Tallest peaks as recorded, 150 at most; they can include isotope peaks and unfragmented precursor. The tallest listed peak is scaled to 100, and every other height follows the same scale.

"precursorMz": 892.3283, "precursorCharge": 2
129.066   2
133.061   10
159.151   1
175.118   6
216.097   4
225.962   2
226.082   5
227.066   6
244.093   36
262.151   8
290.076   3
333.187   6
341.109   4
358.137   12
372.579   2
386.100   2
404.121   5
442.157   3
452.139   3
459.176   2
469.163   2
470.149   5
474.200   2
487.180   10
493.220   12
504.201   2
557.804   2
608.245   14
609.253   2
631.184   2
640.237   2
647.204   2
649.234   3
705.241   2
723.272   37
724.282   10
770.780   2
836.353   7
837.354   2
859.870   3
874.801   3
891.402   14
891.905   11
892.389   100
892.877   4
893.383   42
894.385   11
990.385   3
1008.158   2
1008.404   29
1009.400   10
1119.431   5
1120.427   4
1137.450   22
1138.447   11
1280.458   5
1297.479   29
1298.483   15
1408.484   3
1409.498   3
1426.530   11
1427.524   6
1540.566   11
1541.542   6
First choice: DQNEC[Carbamidomethyl]EDGIDDC[Carbamidomethyl]ASR - 99%
Modified residues: carbamidomethylation on C5 and carbamidomethylation on C12
Precursor error: -0.0 ppm
Share of listed intensity explained: 60%
Backbone bonds with an ion: 12 of 14
Fragment assignments: 175.118 -> y1, 216.097 -> a2, 226.082 -> b2-H2O, 227.066 -> b2-NH3, 244.093 -> b2, 262.151 -> y2, 333.187 -> y3, 341.109 -> b3-NH3, 358.137 -> b3, 404.121 -> internal NEC[Carbamidomethyl], 469.163 -> b4-H2O, 470.149 -> b4-NH3, 487.180 -> b4, 493.220 -> y4, 608.245 -> y5, 609.253 -> y5+i, 640.237 -> y11-H2O(2+), 647.204 -> b5, 649.234 -> y11(2+), 705.241 -> y12-NH3(2+), 723.272 -> y6, 770.780 -> y13(2+), 836.353 -> y7, 837.354 -> y7+i, 990.385 -> y9-H2O, 1008.404 -> y9, 1009.400 -> y9+i, 1119.431 -> y10-H2O, 1120.427 -> y10-H2O+i, 1137.450 -> y10, 1138.447 -> y10+i, 1280.458 -> y11-NH3, 1297.479 -> y11, 1298.483 -> y11+i, 1408.484 -> y12-H2O, 1409.498 -> y12-NH3, 1426.530 -> y12, 1427.524 -> y12+i, 1540.566 -> y13

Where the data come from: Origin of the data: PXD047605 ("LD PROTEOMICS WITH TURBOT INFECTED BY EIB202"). Species sampled: Scophthalmus maximus. The sample: material: liver lipid droplets; time: 48 hours post-injection; treatment: PBS injection (control). Protease for the digest: trypsin. Instrument = Q Exactive HF; fragmentation = HCD.